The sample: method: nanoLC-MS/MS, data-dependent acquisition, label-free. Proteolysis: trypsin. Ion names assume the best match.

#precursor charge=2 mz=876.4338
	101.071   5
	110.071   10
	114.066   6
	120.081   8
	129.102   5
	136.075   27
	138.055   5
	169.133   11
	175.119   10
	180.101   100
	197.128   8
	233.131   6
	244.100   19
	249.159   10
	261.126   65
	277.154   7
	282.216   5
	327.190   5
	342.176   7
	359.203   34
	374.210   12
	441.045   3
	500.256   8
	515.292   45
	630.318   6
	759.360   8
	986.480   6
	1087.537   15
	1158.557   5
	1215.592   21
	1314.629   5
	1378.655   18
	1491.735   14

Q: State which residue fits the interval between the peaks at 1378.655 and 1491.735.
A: The observed gap, 113.080, agrees with the residue mass of leucine or isoleucine (L/I), 113.084.

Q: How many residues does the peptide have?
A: Residue count: 16.

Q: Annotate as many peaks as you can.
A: 175.119 (y1); 359.203 (y3); 515.292 (y5); 630.318 (y6); 759.360 (y7); 986.480 (y9); 1087.537 (y10); 1215.592 (y12); 1378.655 (y13); 1491.735 (y14); 261.126 (b2); 374.210 (b3); 342.176 (y3-NH3); 197.128 (b2-CH4SO); 233.131 (a2); 249.159 (internal IY-CO); 277.154 (internal IY); 136.075 (immonium Y)

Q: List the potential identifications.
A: LM[Oxidation]IYGATNLEDGVPSR
Assignment confidence: firm

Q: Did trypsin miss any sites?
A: No site was missed.

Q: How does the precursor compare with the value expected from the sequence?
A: The theoretical m/z is 876.4353, which gives an error of -1.7 ppm.

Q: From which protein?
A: Ig-like domain-containing protein (A0ABK0LV61), residues 55 to 70; it is shared, with other genes numbering 1.